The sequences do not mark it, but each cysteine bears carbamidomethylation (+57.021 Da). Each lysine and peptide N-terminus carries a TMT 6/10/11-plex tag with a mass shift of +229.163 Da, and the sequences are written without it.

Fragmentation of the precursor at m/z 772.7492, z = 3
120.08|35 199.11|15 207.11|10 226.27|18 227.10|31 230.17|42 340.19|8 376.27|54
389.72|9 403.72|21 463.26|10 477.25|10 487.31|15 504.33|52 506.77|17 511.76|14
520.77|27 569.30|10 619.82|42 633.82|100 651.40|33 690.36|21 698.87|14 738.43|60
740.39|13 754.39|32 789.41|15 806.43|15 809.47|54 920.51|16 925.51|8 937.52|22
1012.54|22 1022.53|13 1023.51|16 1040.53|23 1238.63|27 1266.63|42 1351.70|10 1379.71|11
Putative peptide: RFGSEFSPELQASFQK - 99%
PTMs: only the fixed ones
Monoisotopic mass: 2315.2316 Da
Mass error: -2.5 ppm
Share of listed intensity explained: 85%
Cleavages seen: 11 of 15
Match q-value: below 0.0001
Protein match: Hemoglobin fetal subunit beta (P02081)
Position in protein: 116-131
Taxon: Bos taurus
Labelled peaks:
120.08|35 [immonium F] 199.11|15 [int. PE-CO] 207.11|10 [unknown] 226.27|18 [unknown] 227.10|31 [int. PE] 230.17|42 [whole tag] 340.19|8 [int. PEL] 376.27|54 [y1]
389.72|9 [unknown] 403.72|21 [b5++] 463.26|10 [unknown] 477.25|10 [b6++] 487.31|15 [y2-NH3] 504.33|52 [y2] 506.77|17 [unknown] 511.76|14 [b7-H2O++]
520.77|27 [b7++] 569.30|10 [b8++] 619.82|42 [unknown] 633.82|100 [b9++] 651.40|33 [y3] 690.36|21 [b10++] 698.87|14 [unknown] 738.43|60 [y4]
740.39|13 [unknown] 754.39|32 [b11++] 789.41|15 [b5-NH3] 806.43|15 [b5] 809.47|54 [y5] 920.51|16 [y6-NH3] 925.51|8 [unknown] 937.52|22 [y6]
1012.54|22 [a7] 1022.53|13 [b7-H2O] 1023.51|16 [b7-NH3] 1040.53|23 [b7] 1238.63|27 [a9] 1266.63|42 [b9] 1351.70|10 [unknown] 1379.71|11 [b10]

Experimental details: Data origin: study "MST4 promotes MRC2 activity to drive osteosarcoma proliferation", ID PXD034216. The sample comes from Homo sapiens. Cleavage enzyme: trypsin. Acquisition details: instrument Orbitrap Fusion, fragmentation HCD.